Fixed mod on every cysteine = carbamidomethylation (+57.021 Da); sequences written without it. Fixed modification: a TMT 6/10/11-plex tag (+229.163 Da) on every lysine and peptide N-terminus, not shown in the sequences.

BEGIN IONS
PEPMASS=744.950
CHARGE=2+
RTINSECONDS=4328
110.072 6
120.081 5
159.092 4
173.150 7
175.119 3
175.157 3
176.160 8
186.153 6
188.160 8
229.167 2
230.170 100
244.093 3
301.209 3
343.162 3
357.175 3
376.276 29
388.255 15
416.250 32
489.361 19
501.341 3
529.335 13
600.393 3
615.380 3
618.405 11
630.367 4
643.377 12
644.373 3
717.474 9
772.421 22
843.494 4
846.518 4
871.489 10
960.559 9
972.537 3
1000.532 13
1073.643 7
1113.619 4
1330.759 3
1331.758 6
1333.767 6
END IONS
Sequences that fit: {"WLNEVELK": 0.99}
Mods: only the fixed ones
Formula: C64[13C]8H115N13[15N]2O18
Bonds covered: 7 of 7
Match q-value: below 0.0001
Protein: Dystrophin (Dmd, P11531)
Protein positions: 1283-1290
Organism: Mus musculus
Observed mass: 1487.885 Da
Stretches of unproven order: none
Peak annotations: 376.276 y1; 489.361 y2; 618.405 y3; 717.474 y4; 846.518 y5; 960.559 y6; 1073.643 y7; 416.250 b1; 529.335 b2; 643.377 b3; 772.421 b4; 871.489 b5; 1000.532 b6; 1113.619 b7; 600.393 y3-H2O; 388.255 a1; 501.341 a2; 615.380 a3; 843.494 a5; 972.537 a6; 244.093 NE internal; 343.162 NEV internal; 357.175 LNE internal; 159.092 imm W; 230.170 whole tag

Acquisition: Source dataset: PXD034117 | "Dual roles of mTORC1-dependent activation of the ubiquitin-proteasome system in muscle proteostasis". The sample under study is from Mus musculus. Sample conditions: material: skeletal muscle. Digestion of the proteins employed trypsin. Instrument | Q Exactive HF.